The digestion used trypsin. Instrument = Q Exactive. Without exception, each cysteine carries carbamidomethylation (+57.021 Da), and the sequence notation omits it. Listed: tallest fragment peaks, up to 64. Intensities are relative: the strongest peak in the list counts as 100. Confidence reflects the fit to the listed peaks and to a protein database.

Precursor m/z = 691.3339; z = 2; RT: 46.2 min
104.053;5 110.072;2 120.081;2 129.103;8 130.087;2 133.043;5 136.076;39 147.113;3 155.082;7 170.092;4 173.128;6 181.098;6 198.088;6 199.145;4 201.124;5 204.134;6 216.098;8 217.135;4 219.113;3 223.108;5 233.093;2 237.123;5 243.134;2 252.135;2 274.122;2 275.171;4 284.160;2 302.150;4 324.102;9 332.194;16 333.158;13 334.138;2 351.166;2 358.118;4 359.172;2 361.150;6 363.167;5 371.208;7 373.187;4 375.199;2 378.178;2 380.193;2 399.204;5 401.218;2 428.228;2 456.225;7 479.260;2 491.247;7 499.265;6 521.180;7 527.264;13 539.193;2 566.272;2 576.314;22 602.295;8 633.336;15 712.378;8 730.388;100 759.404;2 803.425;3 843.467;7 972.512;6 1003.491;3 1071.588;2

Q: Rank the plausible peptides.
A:
  GGTYCIPGPFGAGK	high

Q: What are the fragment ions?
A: imm(F) 120.081, y1-H2O 129.103, y1-NH3 130.087, imm(C(cam)) 133.043, imm(Y) 136.076, y1 147.113, int. PG 155.082, b3-H2O 198.088, y2 204.134, b3 216.098, int. PGP 252.135, int. CI 274.122, y3 275.171, int. GPF 302.150, int. YC 324.102, y4 332.194, int. FGAG 333.158, int. GPFG 359.172, b4-H2O 361.150, int. PFGA 373.187, int. PGPF 399.204, int. PGPFG 456.225, y5 479.260, b5-H2O 521.180, int. PGPFGA 527.264, b5 539.193, y6 576.314, y7 633.336, y8 730.388, y9 843.467

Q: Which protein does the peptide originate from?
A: V-type ATP synthase alpha chain (atpA, A0A1H9J2L5, Treponema bryantii), residues 233 to 246; it is shared, with other genes numbering 4.

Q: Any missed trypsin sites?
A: There are none.